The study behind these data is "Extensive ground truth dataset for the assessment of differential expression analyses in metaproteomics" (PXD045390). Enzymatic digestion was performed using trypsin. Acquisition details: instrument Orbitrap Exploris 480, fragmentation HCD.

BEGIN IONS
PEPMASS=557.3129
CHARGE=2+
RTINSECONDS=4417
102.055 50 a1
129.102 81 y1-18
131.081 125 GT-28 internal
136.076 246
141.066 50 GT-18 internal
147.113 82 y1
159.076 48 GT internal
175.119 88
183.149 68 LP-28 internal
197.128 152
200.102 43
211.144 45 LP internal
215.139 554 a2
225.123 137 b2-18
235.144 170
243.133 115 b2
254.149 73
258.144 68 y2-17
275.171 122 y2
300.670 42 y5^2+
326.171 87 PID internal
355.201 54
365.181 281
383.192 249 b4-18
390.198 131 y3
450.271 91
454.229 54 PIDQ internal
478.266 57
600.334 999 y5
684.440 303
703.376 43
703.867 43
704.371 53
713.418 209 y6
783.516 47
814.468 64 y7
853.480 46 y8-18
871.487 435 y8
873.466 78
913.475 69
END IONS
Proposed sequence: ELGTLPIDQK
Estimated probability: 99%
Matched intensity: 67%
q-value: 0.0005
Termini: one end was not made by the enzyme
Residues the ladder does not order: E1-L2, P6-I7